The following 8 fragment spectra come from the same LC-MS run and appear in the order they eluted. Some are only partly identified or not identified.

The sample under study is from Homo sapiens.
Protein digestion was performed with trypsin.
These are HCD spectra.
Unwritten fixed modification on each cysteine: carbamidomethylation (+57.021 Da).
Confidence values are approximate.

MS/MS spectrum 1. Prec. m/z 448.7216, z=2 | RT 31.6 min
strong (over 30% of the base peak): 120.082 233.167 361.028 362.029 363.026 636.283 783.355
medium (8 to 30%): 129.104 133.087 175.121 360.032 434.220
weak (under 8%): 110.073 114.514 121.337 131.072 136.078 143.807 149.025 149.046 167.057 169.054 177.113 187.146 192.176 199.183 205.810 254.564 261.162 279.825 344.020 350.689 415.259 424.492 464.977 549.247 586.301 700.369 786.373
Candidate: LFSN[+0.9840]QMR
Chance of being right: 0.98
What each peak is: y5 = 636.283, F immonium = 120.082, a2 = 233.167, y6 = 783.355, y3 = 434.220, y1 = 175.121, y4 = 549.247, b2 = 261.162

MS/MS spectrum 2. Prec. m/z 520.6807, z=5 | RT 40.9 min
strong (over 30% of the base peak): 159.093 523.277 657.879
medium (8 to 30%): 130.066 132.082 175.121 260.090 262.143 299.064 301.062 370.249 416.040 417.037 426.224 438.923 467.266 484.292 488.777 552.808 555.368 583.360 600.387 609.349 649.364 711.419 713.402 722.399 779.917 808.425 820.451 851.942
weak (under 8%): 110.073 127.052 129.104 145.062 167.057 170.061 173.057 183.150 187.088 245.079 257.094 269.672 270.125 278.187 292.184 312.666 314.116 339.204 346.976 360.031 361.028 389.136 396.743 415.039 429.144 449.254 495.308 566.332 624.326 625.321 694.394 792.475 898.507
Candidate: KGLANVQWSGDEPLQRPVTPGGHR
Chance of being right: 0.99
What each peak is: y12 2+ = 657.879, W immonium = 159.093, y5 = 523.277, b7 = 711.419, y5 2+ = 262.143, b6 = 583.360, b5 = 484.292, b5-NH3 = 467.266, y16 2+ = 851.942, y15 2+ = 808.425, y10 2+ = 552.808, y13 2+ = 722.399, y12 3+ = 438.923, y4 = 426.224, y8 = 820.451, y11 2+ = 609.349, y13-H2O 2+ = 713.402, int(SGD) = 260.090, y1 = 175.121, y9 2+ = 488.777, y14 2+ = 779.917, y12-NH3 2+ = 649.364, b4 = 370.249, a6 = 555.368, int(SG) = 145.062, int(GD) = 173.057, y6 = 624.326, int(DE) = 245.079, b7-NH3 = 694.394, int(PLQR) = 495.308, b6 2+ = 292.184, b6-NH3 = 566.332, b8 2+ = 449.254, int(SG-H2O) = 127.052, int(PLQ) = 339.204, y6 2+ = 312.666, int(SGDE) = 389.136, H immonium = 110.073

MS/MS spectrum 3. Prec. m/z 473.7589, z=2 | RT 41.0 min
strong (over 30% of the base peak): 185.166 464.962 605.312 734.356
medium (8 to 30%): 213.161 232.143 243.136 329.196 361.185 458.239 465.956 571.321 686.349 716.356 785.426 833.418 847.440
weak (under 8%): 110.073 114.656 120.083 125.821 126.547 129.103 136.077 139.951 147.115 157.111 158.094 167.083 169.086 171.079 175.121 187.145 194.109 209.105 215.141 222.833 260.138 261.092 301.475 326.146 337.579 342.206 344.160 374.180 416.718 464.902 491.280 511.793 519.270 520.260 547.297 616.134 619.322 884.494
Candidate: VLQ[+0.9840]MLEGR
Chance of being right: 0.99
What each peak is: y6 = 734.356, a2 = 185.166, y5 = 605.312, y7 = 847.440, b2 = 213.161, y2 = 232.143, y3 = 361.185, int(LQ[+0.9840]) = 243.136, y1 = 175.121, int(LQ[+0.9840]-CO) = 215.141, b3 = 342.206, y3-NH3 = 344.160, int(LQ[+0.9840]M) = 374.180, int(Q[+0.9840]M) = 261.092, y1-NH3 = 158.094, y1-H2O = 157.111

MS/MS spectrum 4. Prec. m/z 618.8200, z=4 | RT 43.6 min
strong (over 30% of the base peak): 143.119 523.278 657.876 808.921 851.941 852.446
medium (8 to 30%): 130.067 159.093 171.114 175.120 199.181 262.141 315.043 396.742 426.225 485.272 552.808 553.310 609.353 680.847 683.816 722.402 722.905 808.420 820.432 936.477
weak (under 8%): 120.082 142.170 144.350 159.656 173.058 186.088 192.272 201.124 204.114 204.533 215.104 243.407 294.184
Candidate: GLAN[+0.9840]VQWSGDEPLQRPVTPGGHR
Chance of being right: 0.60
Other possibilities: GLANVQ[+0.9840]WSGDEPLQRPVTPGGHR (confidence 0.35)
What each peak is under the best match: y12 2+ = 657.876, y16 2+ isotope = 852.446, a2 = 143.119, y5 = 523.278, y16 2+ = 851.941, b2 = 171.114, y13 2+ isotope = 722.905, y15 2+ = 808.420, y1 = 175.120, y13 2+ = 722.402, y10 2+ isotope = 553.310, y10 2+ = 552.808, y4 = 426.225, y17-NH3 2+ = 936.477, y11 2+ = 609.353, y5 2+ = 262.141, W immonium = 159.093, int(VT) = 201.124, int(N[+0.9840]V) = 215.104, int(GD) = 173.058

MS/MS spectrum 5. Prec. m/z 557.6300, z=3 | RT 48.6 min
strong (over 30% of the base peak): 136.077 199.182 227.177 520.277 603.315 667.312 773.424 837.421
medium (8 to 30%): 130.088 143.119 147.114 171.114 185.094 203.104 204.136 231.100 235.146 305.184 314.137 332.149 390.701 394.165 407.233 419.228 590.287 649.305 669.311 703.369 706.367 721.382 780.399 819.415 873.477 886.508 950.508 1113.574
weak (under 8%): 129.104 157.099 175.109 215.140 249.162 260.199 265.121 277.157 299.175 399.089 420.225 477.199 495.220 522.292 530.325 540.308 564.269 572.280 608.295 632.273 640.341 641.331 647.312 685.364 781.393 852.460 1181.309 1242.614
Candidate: LLTTEYLGIM[+15.9949]TNTGK
Chance of being right: 0.99
What each peak is: y8 = 837.421, y6 = 667.312, a2 = 199.182, y5 = 520.277, Y immonium = 136.077, y6-CH4SO = 603.315, y8-CH4SO = 773.424, b2 = 227.177, int(LG-CO) = 143.119, int(TTE-H2O) = 314.137, int(TT-H2O) = 185.094, y9 = 950.508, int(TTE) = 332.149, y3 = 305.184, int(TE) = 231.100, int(TT) = 203.104, b6-H2O = 703.369, y7 = 780.399, b8-H2O = 873.477, int(TEY) = 394.165, y9-CH4SO = 886.508, y10 = 1113.574, y1-NH3 = 130.088, y4 = 419.228, b6 = 721.382, y1 = 147.114, y6-H2O = 649.305, y2 = 204.136, y7 2+ = 390.701, int(LG) = 171.114, y8-H2O = 819.415, int(LT) = 215.140, y11 = 1242.614, int(YL) = 277.157, y1-H2O = 129.104, int(TT-CO) = 175.109, b5-H2O = 540.308, int(YL-CO) = 249.162

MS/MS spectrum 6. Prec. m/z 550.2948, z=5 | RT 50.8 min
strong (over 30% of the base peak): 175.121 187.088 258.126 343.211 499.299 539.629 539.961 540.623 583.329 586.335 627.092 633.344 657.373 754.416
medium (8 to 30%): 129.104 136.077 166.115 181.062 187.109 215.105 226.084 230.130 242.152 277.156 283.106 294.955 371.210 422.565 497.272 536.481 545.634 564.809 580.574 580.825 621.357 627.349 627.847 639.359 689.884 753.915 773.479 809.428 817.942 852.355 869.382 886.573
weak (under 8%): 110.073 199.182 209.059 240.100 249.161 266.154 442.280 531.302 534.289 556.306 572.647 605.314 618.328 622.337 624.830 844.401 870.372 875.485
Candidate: ENGQSNKEILQQLHQQLVEAERR
Chance of being right: 0.90
What each peak is: y10 2+ = 633.344, y14 3+ = 583.329, y1 = 175.121, y12 2+ isotope = 754.416, y12 2+ = 753.915, y11 2+ = 689.884, b8-H2O = 869.382, y13 2+ = 817.942, b3-H2O = 283.106, b2-H2O = 226.084, y9 2+ = 564.809, y13-NH3 2+ = 809.428, y13 3+ = 545.634, y2 2+ = 166.115, y6-H2O 2+ = 371.210, y10 3+ = 422.565, y4 2+ = 266.154, H immonium = 110.073, y10-NH3 2+ = 624.830, y9-NH3 2+ = 556.306, b8-NH3 = 870.372, y4 = 531.302

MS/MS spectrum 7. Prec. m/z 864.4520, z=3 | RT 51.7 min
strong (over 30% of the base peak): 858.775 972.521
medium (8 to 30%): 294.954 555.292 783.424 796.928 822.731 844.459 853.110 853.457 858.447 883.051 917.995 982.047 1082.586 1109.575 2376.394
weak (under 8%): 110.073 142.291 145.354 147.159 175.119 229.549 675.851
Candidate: ENGQSNKEILQQLHQQLVEAER
Chance of being right: 0.60
What each peak is: precursor-NH3 3+ = 858.775, y8 = 972.521, y7 = 844.459, y9 = 1109.575, precursor-H2O 3+ = 858.447, y9 2+ = 555.292, y20 3+ = 783.424, y11 2+ = 675.851, H immonium = 110.073, y1 = 175.119

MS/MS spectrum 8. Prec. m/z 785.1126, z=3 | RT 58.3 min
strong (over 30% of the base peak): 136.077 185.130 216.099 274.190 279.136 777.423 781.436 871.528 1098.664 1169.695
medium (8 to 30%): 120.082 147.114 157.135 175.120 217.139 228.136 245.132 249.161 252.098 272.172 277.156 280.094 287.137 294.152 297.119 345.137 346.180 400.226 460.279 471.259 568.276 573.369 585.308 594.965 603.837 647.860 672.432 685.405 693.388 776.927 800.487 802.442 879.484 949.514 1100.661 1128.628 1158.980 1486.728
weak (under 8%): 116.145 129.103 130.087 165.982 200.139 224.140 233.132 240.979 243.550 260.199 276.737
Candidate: [+43.0058]-LDIMIRLASQANIAQVLAELK
Chance of being right: 0.90
What each peak is: y8 = 871.528, y11 = 1169.695, y10 = 1098.664, b14 2+ = 777.423, y1 = 147.114, y4 = 460.279, y5 = 573.369, y7 = 800.487, y6 = 672.432, int(ASQ) = 287.137, y1-NH3 = 130.087, y2 = 260.199, a1 = 129.103